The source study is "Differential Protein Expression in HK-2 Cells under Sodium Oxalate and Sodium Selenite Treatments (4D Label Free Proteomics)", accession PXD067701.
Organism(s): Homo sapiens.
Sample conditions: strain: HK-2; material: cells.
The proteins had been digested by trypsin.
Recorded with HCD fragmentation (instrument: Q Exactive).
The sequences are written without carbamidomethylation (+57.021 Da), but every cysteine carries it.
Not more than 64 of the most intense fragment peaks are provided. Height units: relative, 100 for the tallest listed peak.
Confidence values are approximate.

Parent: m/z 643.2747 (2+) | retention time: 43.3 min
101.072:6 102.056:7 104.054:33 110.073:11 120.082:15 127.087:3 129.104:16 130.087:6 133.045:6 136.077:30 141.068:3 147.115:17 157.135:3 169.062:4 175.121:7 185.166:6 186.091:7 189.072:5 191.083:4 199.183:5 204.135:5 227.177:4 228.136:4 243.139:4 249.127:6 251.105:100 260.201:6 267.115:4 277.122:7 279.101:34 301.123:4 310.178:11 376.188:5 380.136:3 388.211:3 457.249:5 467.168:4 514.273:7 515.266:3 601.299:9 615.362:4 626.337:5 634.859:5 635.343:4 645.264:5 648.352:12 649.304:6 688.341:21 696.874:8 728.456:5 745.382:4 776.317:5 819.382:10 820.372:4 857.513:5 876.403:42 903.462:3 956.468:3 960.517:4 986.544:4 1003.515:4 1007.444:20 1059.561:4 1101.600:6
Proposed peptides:
  DYMGMSSGFYK [99%]
Modified residues: none; Formula: C57H80N12O18S2; Calculated monoisotopic mass: 1284.5155 Da; Precursor error: +15.0 ppm; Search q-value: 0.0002; Observed mass: 1284.535 Da; Cleavage: one end was not made by the enzyme; Residues the ladder does not order: D1-Y2
Peak assignments:
147.115 y1
310.178 y2
457.249 y3
514.273 y4
601.299 y5
688.341 y6
819.382 y7
876.403 y8
1007.444 y9
279.101 b2
467.168 b4
129.104 y1-H2O
130.087 y1-NH3
251.105 a2
189.072 int(MG)
104.054 immonium M
120.082 immonium F
136.077 immonium Y